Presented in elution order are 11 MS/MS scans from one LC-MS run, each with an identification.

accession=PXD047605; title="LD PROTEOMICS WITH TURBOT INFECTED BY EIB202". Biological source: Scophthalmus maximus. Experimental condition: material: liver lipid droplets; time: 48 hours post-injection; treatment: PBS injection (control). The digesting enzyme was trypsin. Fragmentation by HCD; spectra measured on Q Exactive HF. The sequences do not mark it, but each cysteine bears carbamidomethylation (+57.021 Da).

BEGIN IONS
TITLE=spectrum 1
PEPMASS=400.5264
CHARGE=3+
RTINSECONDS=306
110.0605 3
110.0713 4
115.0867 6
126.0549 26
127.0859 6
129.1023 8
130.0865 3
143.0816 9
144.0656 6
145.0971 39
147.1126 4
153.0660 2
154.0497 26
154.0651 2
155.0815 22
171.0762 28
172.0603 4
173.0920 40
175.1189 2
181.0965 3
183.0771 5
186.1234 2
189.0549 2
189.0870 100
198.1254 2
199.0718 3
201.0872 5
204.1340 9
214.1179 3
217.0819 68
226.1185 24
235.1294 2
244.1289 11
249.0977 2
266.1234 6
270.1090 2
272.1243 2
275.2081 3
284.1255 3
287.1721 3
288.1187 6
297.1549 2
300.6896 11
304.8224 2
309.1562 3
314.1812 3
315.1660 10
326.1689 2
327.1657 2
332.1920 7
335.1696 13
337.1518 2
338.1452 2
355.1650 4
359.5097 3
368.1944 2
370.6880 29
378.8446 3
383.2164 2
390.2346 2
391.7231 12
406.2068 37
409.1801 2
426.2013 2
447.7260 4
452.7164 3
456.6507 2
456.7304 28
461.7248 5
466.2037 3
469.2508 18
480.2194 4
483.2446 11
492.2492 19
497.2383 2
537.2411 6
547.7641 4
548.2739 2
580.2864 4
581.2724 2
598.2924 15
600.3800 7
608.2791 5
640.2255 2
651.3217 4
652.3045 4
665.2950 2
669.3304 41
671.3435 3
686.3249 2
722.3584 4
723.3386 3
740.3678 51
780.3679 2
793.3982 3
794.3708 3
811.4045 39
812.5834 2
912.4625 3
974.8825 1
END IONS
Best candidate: SEATAAAEHQGK (confidence 0.99)
Precursor mass error: -0.4 ppm
Share of listed intensity explained: 77%
Precursor neutral mass: 1198.557 Da
Peaks accounted for:
110.07  imm(H)
115.09  internal-AA-CO
129.10  y1-H2O
130.09  y1-NH3
143.08  internal-AA
145.10  internal-AT-CO
147.11  y1
155.08  internal-AT-H2O
173.09  internal-AT
183.08  internal-EA-H2O
186.12  y2-H2O
189.09  a2
199.07  b2-H2O
201.09  internal-EA
204.13  y2
214.12  internal-AAA
217.08  b2
226.12  internal-ATA-H2O
235.13  y4++
244.13  internal-ATA
266.12  internal-HQ
270.11  b3-H2O
272.12  internal-AAE
288.12  b3
304.82  y9+++
314.18  y3-H2O
315.17  y3-NH3
332.19  y3
335.17  y6++
338.15  internal-AEH
370.69  y7++
406.21  y8++
409.18  internal-AAEH
447.73  y9-H2O++
456.73  y9++
466.20  internal-AEHQ
469.25  y4
483.24  y10-H2O++
492.25  y10++
547.76  y11-H2O++
580.29  y5-H2O
581.27  y5-NH3
598.29  y5
651.32  y6-H2O
652.30  y6-NH3
669.33  y6
722.36  y7-H2O
723.34  y7-NH3
740.37  y7
793.40  y8-H2O
794.37  y8-NH3
811.40  y8

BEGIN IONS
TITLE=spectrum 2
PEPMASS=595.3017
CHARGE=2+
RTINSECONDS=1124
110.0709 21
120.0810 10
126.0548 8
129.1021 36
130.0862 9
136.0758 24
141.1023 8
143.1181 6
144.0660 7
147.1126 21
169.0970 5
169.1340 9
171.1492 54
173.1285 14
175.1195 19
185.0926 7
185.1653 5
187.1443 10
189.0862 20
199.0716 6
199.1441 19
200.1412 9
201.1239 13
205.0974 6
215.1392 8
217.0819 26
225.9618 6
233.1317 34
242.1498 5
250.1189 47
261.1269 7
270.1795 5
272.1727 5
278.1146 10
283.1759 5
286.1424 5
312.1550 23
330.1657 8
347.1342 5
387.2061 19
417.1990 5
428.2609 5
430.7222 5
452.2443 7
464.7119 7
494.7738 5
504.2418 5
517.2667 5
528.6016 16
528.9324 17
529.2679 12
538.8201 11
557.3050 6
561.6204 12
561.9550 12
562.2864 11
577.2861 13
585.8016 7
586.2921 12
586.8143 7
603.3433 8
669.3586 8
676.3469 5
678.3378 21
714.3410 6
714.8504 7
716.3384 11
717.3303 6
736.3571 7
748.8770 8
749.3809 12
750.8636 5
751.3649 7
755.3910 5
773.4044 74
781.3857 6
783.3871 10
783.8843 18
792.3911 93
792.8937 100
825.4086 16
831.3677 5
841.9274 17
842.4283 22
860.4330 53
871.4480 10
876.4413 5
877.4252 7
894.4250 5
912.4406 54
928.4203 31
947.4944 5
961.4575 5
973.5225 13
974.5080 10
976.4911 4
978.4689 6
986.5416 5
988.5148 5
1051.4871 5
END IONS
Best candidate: DTLSPAEESLK (confidence 0.99)
Precursor mass error: +1.2 ppm
Share of listed intensity explained: 26%
Precursor neutral mass: 1188.589 Da
Peaks accounted for:
129.10  y1-H2O
130.09  y1-NH3
147.11  y1
189.09  a2
199.07  b2-H2O
217.08  b2
312.16  b3-H2O
330.17  b3
387.21  y7++
417.20  b4
430.72  y8++
529.27  y10-NH3++
586.29  p-H2O++
676.35  y6
755.39  y7-H2O
773.40  y7
842.43  y8-H2O
860.43  y8
973.52  y9

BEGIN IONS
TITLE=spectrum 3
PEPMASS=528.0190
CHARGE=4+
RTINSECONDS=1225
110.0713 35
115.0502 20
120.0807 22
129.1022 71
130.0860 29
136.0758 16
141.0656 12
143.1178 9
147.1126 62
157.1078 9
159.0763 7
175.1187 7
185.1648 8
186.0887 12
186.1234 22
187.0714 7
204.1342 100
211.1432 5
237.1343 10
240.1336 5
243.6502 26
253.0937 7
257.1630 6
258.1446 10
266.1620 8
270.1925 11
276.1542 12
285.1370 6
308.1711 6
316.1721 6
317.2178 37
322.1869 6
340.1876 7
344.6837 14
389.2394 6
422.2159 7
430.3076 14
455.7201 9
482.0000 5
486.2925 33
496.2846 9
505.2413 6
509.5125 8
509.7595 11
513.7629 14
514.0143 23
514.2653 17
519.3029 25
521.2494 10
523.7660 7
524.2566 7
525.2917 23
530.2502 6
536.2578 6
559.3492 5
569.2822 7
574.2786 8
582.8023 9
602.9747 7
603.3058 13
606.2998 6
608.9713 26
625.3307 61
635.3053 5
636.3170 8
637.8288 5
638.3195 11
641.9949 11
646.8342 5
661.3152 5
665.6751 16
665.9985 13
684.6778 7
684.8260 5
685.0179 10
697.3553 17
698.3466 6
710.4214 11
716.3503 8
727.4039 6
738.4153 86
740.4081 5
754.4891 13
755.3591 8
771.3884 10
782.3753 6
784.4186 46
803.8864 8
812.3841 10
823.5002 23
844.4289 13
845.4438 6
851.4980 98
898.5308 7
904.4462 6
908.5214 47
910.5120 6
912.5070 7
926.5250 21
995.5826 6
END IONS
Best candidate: GGAVHFFTQDHKPSNPLEK (confidence 0.99)
Precursor mass error: +1.4 ppm
Share of listed intensity explained: 42%
Precursor neutral mass: 2108.047 Da
Peaks accounted for:
110.07  imm(H)
115.05  b2
120.08  imm(F)
129.10  y1-H2O
130.09  y1-NH3
147.11  y1
186.09  b3
243.65  y4++
258.14  y2-H2O
276.15  y2
308.17  internal-AVH
340.19  internal-PLE
389.24  y3
422.22  b5
486.29  y4
513.76  y18++++
514.01  y18++++ isotope
514.27  y13+++
523.77  p-NH3++++
525.29  y9++
569.28  b6
574.28  b16+++
582.80  y10++
608.97  y15+++
637.83  y11-H2O++
638.32  y11-NH3++
641.99  y16+++
646.83  y11++
665.68  y17+++
684.68  y18+++
685.02  y18+++ isotope
697.36  y12++
698.35  b7-H2O
716.35  b7
755.36  b14++
784.42  y7
812.38  b15++
844.43  y14++
904.45  y15-NH3++
912.51  y8
Likely also present: RIPEEILGK [z=2] - y2 204.13, b2 270.19, y3 317.22, b4 496.28, b5 625.33, b6 738.42, b7 851.50, b8 908.52

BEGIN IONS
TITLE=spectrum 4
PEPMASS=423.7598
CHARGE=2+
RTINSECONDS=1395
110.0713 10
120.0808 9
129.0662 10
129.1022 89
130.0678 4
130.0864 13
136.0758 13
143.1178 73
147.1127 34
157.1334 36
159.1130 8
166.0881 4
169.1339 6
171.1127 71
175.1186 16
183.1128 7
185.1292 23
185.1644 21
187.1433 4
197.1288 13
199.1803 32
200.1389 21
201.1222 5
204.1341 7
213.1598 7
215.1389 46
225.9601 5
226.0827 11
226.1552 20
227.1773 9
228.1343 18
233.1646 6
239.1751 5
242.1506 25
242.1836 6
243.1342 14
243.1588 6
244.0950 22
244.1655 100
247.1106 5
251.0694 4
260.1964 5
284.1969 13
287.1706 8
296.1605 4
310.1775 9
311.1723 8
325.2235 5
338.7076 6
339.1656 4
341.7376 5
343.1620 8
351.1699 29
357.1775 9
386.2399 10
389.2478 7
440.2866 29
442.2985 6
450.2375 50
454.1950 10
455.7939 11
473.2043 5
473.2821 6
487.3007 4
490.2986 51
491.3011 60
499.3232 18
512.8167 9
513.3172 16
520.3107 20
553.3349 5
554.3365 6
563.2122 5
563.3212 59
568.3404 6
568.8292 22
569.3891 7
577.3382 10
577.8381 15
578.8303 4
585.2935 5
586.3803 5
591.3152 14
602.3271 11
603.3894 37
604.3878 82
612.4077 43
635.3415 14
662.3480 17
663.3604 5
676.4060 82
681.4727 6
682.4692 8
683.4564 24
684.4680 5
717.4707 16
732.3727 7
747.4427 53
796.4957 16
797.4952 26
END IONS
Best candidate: VALLVM[Oxidation]GK (confidence 0.99)
Precursor mass error: +0.7 ppm
Share of listed intensity explained: 35%
Precursor neutral mass: 845.505 Da
Peaks accounted for:
129.10  y1-H2O
130.09  y1-NH3
143.12  a2
147.11  y1
171.11  b2
204.13  y2
284.20  b3
287.17  y3-CH4SO
338.71  y6++
351.17  y3
386.24  y4-CH4SO
450.24  y4
473.28  internal-LLVM[Oxidation]
499.32  y5-CH4SO
563.32  y5
612.41  y6-CH4SO
676.41  y6
747.44  y7

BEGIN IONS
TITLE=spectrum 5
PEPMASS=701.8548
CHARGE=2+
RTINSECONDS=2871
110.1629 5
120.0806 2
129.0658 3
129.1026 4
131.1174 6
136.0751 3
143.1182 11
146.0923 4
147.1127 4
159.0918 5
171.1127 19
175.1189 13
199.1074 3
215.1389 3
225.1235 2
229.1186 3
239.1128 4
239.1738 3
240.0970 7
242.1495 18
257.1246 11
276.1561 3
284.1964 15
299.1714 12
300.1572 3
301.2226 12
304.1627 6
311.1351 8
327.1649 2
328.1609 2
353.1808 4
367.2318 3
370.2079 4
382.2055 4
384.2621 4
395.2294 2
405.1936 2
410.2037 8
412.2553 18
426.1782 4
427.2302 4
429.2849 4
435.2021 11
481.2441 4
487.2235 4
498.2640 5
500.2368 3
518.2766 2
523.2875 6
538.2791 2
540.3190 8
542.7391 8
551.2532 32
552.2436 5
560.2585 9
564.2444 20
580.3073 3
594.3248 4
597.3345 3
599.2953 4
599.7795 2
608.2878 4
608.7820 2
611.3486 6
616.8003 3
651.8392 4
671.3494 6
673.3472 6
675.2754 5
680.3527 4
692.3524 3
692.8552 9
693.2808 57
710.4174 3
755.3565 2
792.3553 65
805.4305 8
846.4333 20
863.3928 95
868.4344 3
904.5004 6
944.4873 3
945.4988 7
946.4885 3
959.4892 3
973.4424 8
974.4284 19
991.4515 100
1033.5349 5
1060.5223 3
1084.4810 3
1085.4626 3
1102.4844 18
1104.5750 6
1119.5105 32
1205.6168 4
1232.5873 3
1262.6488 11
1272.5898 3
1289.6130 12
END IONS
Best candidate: LGLQQAVEEMER (confidence 0.99)
Precursor mass error: +2.0 ppm
Share of listed intensity explained: 71%
Precursor neutral mass: 1401.695 Da
Peaks accounted for:
143.12  a2
171.11  b2
175.12  y1
229.12  internal-VE
242.15  internal-LQ
257.12  internal-QQ
284.20  b3
299.17  internal-GLQ
300.16  internal-AVE
304.16  y2
328.16  internal-QQA
370.21  internal-LQQ
384.26  a4
395.23  b4-NH3
412.26  b4
427.23  internal-GLQQ
435.20  y3
487.22  y8-H2O++
523.29  b5-NH3
540.32  b5
551.25  y9-H2O++
560.26  y9++
564.24  y4
594.32  b6-NH3
608.29  y10-NH3++
611.35  b6
616.80  y10++
675.28  y5-H2O
693.28  y5
710.42  b7
792.36  y6
863.39  y7
973.44  y8-H2O
974.43  y8-NH3
991.45  y8
1102.48  y9-NH3
1119.51  y9
1232.59  y10
1272.59  y11-NH3
1289.61  y11

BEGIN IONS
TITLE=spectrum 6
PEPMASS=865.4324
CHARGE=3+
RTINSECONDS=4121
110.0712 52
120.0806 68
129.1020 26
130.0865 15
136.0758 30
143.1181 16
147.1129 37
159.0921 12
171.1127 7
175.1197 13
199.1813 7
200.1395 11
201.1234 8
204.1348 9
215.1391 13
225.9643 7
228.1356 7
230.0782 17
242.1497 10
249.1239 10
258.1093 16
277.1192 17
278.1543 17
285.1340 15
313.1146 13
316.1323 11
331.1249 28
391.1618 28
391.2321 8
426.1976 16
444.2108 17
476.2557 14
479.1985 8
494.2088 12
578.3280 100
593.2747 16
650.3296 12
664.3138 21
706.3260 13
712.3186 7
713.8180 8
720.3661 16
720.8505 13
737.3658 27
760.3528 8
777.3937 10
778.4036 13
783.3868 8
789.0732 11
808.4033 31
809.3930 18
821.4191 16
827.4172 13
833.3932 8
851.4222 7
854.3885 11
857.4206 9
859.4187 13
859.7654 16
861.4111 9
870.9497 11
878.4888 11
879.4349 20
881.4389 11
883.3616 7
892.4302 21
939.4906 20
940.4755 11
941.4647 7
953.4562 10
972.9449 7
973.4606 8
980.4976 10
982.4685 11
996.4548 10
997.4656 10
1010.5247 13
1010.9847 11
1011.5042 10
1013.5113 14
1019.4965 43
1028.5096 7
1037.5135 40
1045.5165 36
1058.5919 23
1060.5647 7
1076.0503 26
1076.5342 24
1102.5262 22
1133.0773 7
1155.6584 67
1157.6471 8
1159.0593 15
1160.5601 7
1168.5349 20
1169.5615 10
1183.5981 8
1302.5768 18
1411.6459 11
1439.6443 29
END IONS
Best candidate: DNTLICHVSDFHPPDITIQLMK (confidence 0.99)
Precursor mass error: +3.3 ppm
Share of listed intensity explained: 49%
Precursor neutral mass: 2593.275 Da
Peaks accounted for:
110.07  imm(H)
120.08  imm(F)
129.10  y1-H2O
130.09  y1-NH3
147.11  y1
215.14  internal-TL
230.08  b2
242.15  internal-IQ
278.15  y2
285.13  internal-FH
313.11  b3-H2O
331.12  b3
391.23  y3
426.20  b4-H2O
444.21  b4
578.33  y10++
789.07  y20+++
821.42  y14++
854.39  b7
859.42  p-H2O+++
859.77  p-NH3+++
870.95  y15++
939.49  y16++
953.46  b8
972.94  b17-H2O++
1010.98  y17-NH3++
1019.50  y17++
1058.59  y9
1076.05  y18++
1102.53  b19++
1155.66  y10
1159.06  b20++
1302.58  b11
1411.65  a12
1439.64  b12

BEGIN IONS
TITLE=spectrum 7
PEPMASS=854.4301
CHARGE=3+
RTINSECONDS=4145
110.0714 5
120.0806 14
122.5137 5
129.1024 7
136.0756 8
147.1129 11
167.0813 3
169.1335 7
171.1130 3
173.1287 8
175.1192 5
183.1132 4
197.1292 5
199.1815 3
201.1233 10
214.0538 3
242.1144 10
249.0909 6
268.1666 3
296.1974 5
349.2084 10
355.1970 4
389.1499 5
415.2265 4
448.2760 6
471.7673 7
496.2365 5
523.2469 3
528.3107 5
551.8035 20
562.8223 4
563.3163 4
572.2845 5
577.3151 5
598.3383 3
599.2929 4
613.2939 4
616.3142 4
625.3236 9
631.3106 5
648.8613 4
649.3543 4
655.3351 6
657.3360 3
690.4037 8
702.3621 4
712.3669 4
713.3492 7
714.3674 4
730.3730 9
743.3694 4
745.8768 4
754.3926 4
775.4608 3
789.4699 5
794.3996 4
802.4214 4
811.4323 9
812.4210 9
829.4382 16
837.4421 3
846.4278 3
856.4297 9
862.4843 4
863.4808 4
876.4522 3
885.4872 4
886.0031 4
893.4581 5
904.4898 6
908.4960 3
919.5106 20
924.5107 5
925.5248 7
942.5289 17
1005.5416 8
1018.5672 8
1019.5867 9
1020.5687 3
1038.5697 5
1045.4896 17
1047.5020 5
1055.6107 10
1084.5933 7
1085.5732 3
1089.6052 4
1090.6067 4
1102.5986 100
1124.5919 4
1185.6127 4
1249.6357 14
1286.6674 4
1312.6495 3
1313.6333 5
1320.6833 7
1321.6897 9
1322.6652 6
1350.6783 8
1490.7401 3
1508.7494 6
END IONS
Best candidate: GIHFNTFGGNPVACAVGSSVLDTIK (confidence 0.90)
Precursor mass error: -2.3 ppm
Share of listed intensity explained: 22%
Precursor neutral mass: 2560.268 Da
Peaks accounted for:
110.07  imm(H)
120.08  imm(F)
129.10  y1-H2O
147.11  y1
171.11  b2
523.25  b10++
616.31  y12-H2O++
625.32  y12++
775.46  y7
862.48  y8
863.48  y8 isotope
919.51  y9
1018.57  y10
1045.49  b10
1089.61  y11
1090.61  y11 isotope
1249.64  y12
1312.65  b13
1320.68  y13
1321.69  y13 isotope

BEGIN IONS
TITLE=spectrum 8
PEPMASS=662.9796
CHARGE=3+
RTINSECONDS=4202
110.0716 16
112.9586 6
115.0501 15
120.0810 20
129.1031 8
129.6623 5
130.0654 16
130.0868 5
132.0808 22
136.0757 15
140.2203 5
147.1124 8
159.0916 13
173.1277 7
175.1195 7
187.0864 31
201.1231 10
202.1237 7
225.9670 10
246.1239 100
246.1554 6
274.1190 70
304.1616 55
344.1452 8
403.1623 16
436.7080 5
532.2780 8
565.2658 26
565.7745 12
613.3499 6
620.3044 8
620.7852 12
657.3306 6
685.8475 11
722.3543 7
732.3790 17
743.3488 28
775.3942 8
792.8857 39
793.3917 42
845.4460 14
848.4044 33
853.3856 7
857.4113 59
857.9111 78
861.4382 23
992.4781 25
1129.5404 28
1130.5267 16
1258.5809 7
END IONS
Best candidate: SWEVDLQHMESLIDER (confidence 0.99)
Precursor mass error: +0.8 ppm
Share of listed intensity explained: 73%
Precursor neutral mass: 1985.917 Da
Peaks accounted for:
110.07  imm(H)
159.09  imm(W)
173.13  internal-SL-CO
175.12  y1
201.12  internal-SL
246.12  a2
274.12  b2
304.16  y2
344.15  internal-EVD
403.16  b3
532.28  y4
565.27  y9++
620.30  y10-H2O++
620.79  y10-NH3++
685.85  y11++
732.38  y6
743.35  y12++
792.89  y13++
793.39  y13++ isotope
848.40  y14-H2O++
857.41  y14++
857.91  y14++ isotope
861.44  y7
992.48  y8
1129.54  y9

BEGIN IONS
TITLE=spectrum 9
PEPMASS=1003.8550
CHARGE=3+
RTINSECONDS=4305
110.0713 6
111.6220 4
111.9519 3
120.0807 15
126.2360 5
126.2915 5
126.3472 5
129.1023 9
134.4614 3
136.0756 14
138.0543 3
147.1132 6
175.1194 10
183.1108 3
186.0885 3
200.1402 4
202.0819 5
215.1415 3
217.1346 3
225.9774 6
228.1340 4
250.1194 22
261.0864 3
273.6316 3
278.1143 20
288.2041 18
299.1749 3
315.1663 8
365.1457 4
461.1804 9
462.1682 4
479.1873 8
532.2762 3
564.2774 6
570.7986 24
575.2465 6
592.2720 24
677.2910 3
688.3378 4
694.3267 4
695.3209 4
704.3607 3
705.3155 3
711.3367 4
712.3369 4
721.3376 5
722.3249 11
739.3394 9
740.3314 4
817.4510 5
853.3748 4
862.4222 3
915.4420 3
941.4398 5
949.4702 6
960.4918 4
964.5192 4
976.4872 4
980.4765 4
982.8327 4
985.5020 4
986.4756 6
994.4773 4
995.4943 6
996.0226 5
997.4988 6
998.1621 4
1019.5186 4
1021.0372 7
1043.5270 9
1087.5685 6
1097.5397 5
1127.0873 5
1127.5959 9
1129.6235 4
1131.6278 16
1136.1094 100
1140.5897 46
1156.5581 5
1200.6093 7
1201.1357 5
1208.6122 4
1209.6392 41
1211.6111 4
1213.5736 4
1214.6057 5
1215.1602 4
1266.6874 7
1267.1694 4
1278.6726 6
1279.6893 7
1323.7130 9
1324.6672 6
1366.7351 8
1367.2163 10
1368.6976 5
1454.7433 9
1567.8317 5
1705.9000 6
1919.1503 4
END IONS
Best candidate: NYSNIFPPSATLHLSNIPPSVVEEDLR (confidence 0.90)
Precursor mass error: +6.2 ppm
Share of listed intensity explained: 62%
Precursor neutral mass: 3008.543 Da
Peaks accounted for:
110.07  imm(H)
120.08  imm(F)
136.08  imm(Y)
175.12  y1
200.14  internal-NI-CO
202.08  internal-SN
228.13  internal-NI
250.12  a2
261.09  b2-NH3
278.11  b2
288.20  y2
315.17  internal-SNI
365.15  b3
461.18  b4-H2O
462.17  b4-NH3
479.19  b4
532.28  y4
564.28  a5
570.80  y10++
575.25  b5-NH3
592.27  b5
721.34  b6-H2O
722.32  b6-NH3
739.34  b6
915.44  b8-H2O
998.16  p-NH3+++
1043.53  y9
1087.57  y20++
1127.09  y21-H2O++
1127.60  y21-NH3++
1136.11  y21++
1140.59  y10
1201.14  y22-NH3++
1209.64  y22++
1366.74  y25++
1454.74  y13
1567.83  y14

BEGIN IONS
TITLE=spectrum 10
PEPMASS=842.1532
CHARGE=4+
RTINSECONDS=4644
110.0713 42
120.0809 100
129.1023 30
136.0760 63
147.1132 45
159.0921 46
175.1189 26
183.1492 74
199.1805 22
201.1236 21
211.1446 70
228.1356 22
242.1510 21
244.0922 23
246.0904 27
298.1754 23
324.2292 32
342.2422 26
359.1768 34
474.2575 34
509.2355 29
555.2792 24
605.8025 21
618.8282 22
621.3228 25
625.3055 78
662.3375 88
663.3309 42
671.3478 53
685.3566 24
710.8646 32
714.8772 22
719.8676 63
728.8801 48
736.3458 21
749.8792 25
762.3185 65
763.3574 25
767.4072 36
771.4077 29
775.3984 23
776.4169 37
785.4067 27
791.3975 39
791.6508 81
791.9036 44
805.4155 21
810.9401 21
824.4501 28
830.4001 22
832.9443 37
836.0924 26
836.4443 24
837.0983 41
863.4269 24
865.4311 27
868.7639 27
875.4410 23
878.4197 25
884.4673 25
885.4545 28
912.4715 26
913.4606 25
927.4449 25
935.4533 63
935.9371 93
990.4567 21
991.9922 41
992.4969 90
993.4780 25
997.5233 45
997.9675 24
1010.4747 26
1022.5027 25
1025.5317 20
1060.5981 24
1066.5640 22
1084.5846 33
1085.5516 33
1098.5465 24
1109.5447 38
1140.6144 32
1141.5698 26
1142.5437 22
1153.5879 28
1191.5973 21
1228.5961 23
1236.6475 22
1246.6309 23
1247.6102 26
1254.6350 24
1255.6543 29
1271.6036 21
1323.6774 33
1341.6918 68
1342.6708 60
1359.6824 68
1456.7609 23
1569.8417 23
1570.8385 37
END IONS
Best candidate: WFQADNPPADQLLNEQEFLSFLHPEHSR (confidence 0.90)
Precursor mass error: -1.9 ppm
Share of listed intensity explained: 24%
Precursor neutral mass: 3364.584 Da
Peaks accounted for:
110.07  imm(H)
120.08  imm(F)
159.09  imm(W)
175.12  y1
509.24  internal-PPADQ
555.28  y9++
625.31  y5
685.36  y11++
749.88  y12++
762.32  b6
868.76  y22+++
875.44  y7
878.42  y14++
935.45  y15++
991.99  y16++
992.50  y16++ isotope
1022.50  y8
1109.54  y9
1359.68  y23++
Likely also present: NMIPFDQM[Oxidation]TIEDLNEVFPETK [z=3] - y1 147.11, b2 246.09, b3 359.18, y4 474.26, y5 621.32, y10 1191.60

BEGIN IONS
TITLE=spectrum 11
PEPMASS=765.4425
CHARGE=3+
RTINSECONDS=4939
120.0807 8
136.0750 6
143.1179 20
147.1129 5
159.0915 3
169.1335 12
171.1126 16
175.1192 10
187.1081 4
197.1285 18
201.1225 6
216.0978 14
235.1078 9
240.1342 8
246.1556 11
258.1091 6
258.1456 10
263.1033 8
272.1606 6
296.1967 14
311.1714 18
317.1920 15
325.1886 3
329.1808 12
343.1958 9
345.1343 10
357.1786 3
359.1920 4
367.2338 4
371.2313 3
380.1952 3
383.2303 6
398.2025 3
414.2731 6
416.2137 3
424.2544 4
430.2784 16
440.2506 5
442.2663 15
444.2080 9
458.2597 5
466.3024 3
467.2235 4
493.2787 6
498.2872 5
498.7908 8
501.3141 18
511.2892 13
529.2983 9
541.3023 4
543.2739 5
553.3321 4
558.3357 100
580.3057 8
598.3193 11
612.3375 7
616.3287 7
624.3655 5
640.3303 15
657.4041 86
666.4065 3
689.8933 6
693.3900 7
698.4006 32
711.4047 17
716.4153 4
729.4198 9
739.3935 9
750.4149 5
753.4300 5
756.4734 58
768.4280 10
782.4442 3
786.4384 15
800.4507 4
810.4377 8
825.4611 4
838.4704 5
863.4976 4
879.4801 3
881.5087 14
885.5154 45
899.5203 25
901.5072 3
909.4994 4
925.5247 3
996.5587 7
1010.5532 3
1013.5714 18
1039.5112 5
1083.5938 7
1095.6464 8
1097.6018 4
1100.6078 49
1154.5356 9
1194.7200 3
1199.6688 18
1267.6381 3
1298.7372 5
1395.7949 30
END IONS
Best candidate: AVSALSSLGLPVVSQEVVGALAAR (confidence 0.99)
Precursor mass error: +2.2 ppm
Share of listed intensity explained: 79%
Precursor neutral mass: 2293.306 Da
Peaks accounted for:
143.12  a2
169.13  internal-PV-CO
171.11  b2
175.12  y1
187.11  internal-VS
197.13  internal-PV
201.12  internal-LS
216.10  internal-SQ
240.13  b3-H2O
246.16  y2
258.11  internal-QE
258.15  b3
272.16  internal-SAL
296.20  internal-PVV
311.17  b4-H2O
317.19  y3
329.18  b4
357.18  internal-QEV
359.19  internal-SALS
367.23  internal-GLPV
371.23  internal-VSAL
383.23  internal-PVVS
414.27  a5
424.25  b5-H2O
430.28  y4
442.27  b5
444.21  internal-VSQE
498.29  y10-H2O++
501.31  y5
511.29  b6-H2O
529.30  b6
541.30  y6-NH3
558.34  y6
598.32  b7-H2O
616.33  b7
640.33  internal-PVVSQE
657.40  y7
689.89  y14-NH3++
698.40  y14++
711.40  b8-H2O
729.42  b8
756.47  y8
768.43  b9-H2O
786.44  b9
881.51  b10-H2O
885.52  y9
899.52  b10
1013.57  y10
1095.65  b12
1100.61  y11
1194.72  b13
1199.67  y12
1298.74  y13
1395.79  y14